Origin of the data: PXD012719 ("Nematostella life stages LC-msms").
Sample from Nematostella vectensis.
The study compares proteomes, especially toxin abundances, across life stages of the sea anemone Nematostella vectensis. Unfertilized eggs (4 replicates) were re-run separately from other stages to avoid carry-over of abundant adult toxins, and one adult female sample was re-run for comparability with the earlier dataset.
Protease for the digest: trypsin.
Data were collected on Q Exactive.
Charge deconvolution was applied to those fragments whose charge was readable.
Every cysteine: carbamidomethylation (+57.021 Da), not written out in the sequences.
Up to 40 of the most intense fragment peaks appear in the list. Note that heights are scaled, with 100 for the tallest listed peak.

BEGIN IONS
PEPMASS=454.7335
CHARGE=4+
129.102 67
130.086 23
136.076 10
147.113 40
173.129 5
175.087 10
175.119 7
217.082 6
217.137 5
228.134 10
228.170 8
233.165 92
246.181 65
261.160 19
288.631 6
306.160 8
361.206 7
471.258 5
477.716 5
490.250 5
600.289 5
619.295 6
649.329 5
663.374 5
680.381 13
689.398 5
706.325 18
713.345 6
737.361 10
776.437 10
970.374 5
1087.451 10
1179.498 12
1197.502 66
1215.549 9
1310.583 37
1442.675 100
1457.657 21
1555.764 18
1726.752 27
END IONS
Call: LFIGGLKDEHSEEDVK
Assignment confidence: 99%
Precursor error: -0.1 ppm
Matched intensity: 64%
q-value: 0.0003
Protein match: RRM domain-containing protein (NEMVEDRAFT_v1g54798, A7SIE8)
Position in protein: 109-124
Protein's organism: Nematostella vectensis
Precursor neutral mass: 1814.905 Da
Residues whose order the peaks leave open: L1-F2, G4-L6, D8-H10
Identified fragments:
m/z 147.11: y1
m/z 246.18: y2
m/z 361.21: y3
m/z 490.25: y4
m/z 619.30: y5
m/z 706.33: y6
m/z 1087.45: y9
m/z 1215.55: y10
m/z 1442.68: y13
m/z 1555.76: y14
m/z 261.16: b2
m/z 129.10: y1-H2O
m/z 130.09: y1-NH3
m/z 228.17: y2-H2O
m/z 477.72: y8-H2O++
m/z 233.17: a2
m/z 217.08: int. SE
m/z 228.13: int. IGG